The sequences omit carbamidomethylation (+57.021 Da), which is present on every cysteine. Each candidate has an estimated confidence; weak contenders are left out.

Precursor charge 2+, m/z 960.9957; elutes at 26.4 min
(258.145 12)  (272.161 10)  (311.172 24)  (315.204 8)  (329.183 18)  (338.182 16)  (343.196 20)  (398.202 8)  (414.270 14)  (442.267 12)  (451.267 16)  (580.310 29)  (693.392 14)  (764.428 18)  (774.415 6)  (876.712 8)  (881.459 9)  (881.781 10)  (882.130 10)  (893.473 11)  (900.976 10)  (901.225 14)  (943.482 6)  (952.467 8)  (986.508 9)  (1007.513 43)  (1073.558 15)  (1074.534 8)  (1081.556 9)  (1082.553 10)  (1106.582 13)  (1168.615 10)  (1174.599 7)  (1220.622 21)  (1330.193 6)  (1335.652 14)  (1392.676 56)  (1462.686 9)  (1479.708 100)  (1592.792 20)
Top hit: VASALSGDNVNEAIELYR
Reliability: 90%
Also possible: nothing close
Elemental formula: C82H133N23O30 | Precursor error: +9.4 ppm | Explained intensity: 75% | Cleavages seen: 14 of 17 | Precursor neutral mass: 1919.977 Da | Stretches of unproven order: V1-S3, Y17-R18
Assigned peaks: b3 = 258.15, int. SAL = 272.16, b4-H2O = 311.17, b4 = 329.18, y2 = 338.18, int. ASAL = 343.20, a5 = 414.27, b5 = 442.27, y3 = 451.27, y4 = 580.31, y5 = 693.39, y6 = 764.43, y7 = 893.47, parent-NH3++ = 952.47, y8 = 1007.51, y9 = 1106.58, y10 = 1220.62, y11 = 1335.65, y12 = 1392.68, y13-NH3 = 1462.69, y13 = 1479.71, y14 = 1592.79

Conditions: Sample species: Myxococcus xanthus. Sample details: material: cells; treatment: biotin 100 µM and cephalexin 35 µg/ml; time: 4 h; medium: 1% CTT liquid medium; extract: streptavidin enrichment of biotinylated proteins, on-bead tryptic digest. The sample was digested using trypsin. Mass spectrometer Orbitrap Exploris 480, fragmentation HCD.